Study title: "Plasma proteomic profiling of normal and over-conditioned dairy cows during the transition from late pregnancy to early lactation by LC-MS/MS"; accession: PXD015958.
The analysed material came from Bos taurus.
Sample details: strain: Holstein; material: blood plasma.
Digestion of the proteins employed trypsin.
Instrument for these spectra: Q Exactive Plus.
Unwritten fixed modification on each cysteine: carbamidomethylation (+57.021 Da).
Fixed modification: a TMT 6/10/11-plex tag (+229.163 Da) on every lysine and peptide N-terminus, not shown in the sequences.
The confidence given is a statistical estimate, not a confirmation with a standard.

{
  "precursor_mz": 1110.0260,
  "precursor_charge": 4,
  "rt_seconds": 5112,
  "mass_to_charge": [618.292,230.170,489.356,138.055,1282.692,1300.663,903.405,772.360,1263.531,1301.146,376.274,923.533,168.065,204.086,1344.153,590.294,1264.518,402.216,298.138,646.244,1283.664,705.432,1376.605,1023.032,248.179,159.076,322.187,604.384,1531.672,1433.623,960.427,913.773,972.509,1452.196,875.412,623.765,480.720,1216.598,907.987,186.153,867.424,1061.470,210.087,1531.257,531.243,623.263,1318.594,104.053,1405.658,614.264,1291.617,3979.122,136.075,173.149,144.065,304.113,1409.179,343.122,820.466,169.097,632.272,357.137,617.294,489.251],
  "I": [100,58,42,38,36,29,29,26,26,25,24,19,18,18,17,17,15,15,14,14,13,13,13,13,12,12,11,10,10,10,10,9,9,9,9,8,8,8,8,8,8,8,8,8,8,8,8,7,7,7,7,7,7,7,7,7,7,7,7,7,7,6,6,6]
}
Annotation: 376.274 (y1 +K) | 489.356 (y2 +L) | 604.384 (y3 +D) | 705.432 (y4 +T) | 923.533 (y6 +AF) | 1282.692 (y9 +PFD) | 820.466 (y10 2+ +K) | 972.509 (y13 2+ +CSG) | 1023.032 (y14 2+ +T) | 1216.598 (y17 2+ +EEE) | 1300.663 (y19 2+ +PA) | 867.424 (y19 3+) | 1344.153 (y20 2+ +S) | 1452.196 (y22 2+ +SE) | 1531.257 (y24 2+ +GT) | 402.216 (b2 +GD) | 489.251 (b3 +S) | 618.292 (b4 +E) | 772.360 (b6 +PG) | 903.405 (b7 +M) | 960.427 (b8 +G) | 1061.470 (b9 +T) | 1263.531 (b11 +SD) | 1376.605 (b12 +L) | 1433.623 (b13 +G) | 1291.617 (y19-H2O 2+) | 590.294 (a4) | 875.412 (a7) | 159.076 (GT internal) | 169.097 (PA internal) | 298.138 (PAE internal) | 304.113 (TSD internal) | 104.053 (M immonium) | 230.170 (tag ion)
Hits:
1) GDSEPGMGTSDLGTSESPAEEETCSGKPFDAFTDLK (prob. 99%)
Modifications: only the fixed ones
Calculated mass: 4436.0768 Da
Precursor mass error: -0.4 ppm
Backbone bonds with an ion: 23 of 35
Neutral mass: 4436.075 Da
Order not shown by the fragments: G1-D2, P5-G6, S10-D11, S15-E16, P18-A19, C24-G26, P28-D30, A31-F32